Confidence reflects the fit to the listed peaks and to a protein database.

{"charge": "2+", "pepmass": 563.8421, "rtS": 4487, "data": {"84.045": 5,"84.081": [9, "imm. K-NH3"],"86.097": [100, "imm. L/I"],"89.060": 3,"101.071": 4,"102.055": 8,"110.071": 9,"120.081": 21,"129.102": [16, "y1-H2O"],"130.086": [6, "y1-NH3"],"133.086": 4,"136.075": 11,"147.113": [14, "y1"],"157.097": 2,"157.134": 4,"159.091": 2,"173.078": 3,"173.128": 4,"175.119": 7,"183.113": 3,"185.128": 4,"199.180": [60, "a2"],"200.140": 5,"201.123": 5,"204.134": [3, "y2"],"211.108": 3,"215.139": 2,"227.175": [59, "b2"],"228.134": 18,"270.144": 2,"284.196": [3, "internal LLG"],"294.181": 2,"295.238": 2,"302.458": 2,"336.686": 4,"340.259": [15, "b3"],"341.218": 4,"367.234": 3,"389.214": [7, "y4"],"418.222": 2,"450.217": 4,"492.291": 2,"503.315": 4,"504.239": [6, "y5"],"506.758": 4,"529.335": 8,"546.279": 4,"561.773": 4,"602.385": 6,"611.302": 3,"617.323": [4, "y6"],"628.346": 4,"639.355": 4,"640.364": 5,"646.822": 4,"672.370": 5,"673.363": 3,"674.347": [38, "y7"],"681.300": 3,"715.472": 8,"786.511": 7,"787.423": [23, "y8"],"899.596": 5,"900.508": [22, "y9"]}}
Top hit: LLLLGLDNAGK (75%); or ILILGLDNAGK (15%)
I/L variants: identical fragment masses.
Another precursor seems to contribute: LNLALVTGVVK (2+), giving 228.134 (b2), 341.218 (b3), 503.315 (y5), 602.385 (y6), 715.472 (y7), 786.511 (y8), 899.596 (y9)

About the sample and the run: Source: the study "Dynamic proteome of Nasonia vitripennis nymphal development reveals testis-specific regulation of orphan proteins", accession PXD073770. The sample originates from Nasonia vitripennis. The digestion used trypsin. The data come from Q Exactive HF.